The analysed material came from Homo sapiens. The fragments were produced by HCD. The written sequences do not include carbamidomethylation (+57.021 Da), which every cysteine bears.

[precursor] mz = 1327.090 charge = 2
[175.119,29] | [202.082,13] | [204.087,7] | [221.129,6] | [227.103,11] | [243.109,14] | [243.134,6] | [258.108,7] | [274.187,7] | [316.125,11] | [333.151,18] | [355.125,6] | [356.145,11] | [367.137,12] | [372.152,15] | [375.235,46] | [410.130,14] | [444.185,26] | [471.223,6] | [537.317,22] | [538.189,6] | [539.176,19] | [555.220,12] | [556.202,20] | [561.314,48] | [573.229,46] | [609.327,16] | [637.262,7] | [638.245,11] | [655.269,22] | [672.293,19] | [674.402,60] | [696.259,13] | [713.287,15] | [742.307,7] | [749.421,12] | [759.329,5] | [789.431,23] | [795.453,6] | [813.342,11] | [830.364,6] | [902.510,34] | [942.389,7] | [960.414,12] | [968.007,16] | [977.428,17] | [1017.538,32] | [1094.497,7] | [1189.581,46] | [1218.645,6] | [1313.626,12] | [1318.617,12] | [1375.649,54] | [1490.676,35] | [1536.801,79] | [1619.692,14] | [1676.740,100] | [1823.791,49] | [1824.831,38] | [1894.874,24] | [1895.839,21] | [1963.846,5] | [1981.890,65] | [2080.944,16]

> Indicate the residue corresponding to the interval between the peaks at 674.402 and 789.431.
The spacing of 115.029 matches aspartate (D), whose residue mass is 115.027.

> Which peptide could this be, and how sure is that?
SNNQEVSAFGEDGEGDDLDLWTVR
Certainty: confident

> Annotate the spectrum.
175.119 → y1
202.082 → b2
243.109 → internal-NQ
258.108 → internal-QE
274.187 → y2
316.125 → b3
372.152 → internal-NQE
375.235 → y3
444.185 → b4
471.223 → internal-NQEV
555.220 → b5-H2O
556.202 → b5-NH3
561.314 → y4
573.229 → b5
655.269 → b6-NH3
672.293 → b6
674.402 → y5
742.307 → b7-NH3
759.329 → b7
789.431 → y6
813.342 → b8-NH3
830.364 → b8
902.510 → y7
960.414 → b9-NH3
977.428 → b9
1017.538 → y8
1189.581 → y10
1318.617 → y11
1375.649 → y12
1490.676 → y13
1676.740 → y15
1823.791 → y16
1963.846 → y18-H2O
1981.890 → y18
2080.944 → y19